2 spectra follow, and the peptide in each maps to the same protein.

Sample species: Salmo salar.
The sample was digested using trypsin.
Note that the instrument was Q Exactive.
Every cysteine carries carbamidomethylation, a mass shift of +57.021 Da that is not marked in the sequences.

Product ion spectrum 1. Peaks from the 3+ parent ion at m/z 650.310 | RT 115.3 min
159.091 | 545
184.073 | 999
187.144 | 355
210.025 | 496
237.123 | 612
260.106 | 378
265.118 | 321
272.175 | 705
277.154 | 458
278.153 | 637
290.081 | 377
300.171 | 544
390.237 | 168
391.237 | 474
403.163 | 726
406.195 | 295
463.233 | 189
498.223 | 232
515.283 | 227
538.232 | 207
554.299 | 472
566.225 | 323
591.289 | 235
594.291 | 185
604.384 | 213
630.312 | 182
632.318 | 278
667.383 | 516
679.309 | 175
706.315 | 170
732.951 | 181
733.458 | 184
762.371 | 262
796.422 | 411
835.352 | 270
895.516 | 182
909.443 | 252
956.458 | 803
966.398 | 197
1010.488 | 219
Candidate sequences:
1. WLYESSNICELYLMK (0.99)
Ions assigned: y2 (278.153), y3 (391.237), y4 (554.299), y5 (667.383), y6 (796.422), y7 (956.458), b2 (300.171), b3 (463.233), b5 (679.309), a2 (272.175), int LYL (390.237), int ICE (403.163), int LYE (406.195), int CELY (566.225), Imm-W (159.091)

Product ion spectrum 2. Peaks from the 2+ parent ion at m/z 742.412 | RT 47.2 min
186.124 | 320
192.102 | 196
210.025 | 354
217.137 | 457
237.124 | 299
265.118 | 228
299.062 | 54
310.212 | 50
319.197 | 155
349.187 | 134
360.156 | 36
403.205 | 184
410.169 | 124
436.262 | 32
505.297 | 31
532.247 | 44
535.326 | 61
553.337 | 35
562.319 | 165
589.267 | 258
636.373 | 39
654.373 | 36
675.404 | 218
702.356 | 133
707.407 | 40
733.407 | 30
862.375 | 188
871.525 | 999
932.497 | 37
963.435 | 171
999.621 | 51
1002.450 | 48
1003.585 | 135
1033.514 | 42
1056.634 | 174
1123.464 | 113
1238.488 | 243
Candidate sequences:
1. YTYGKPVLGSVTAK (0.99)
Ions assigned: y3 (319.197), y5 (505.297), y6 (562.319), y7 (675.404), y9 (871.525), y9^2 (436.262), y10 (999.621), y11 (1056.634), b2 (265.118), b3-H2O (410.169), a2 (237.124), prec-H2O^2 (733.407), int GK (186.124), int PVL (310.212), int YGK (349.187), int PVLGSV (553.337)

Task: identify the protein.
Alpha-2-macroglobulin isoform X1 (LOC106612540, A0ABM3FAX4).

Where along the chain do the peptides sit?
YTYGKPVLGSVTAK (258-271), WLYESSNICELYLMK (281-295).

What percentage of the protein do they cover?
29 of 1496 residues, which is 2%.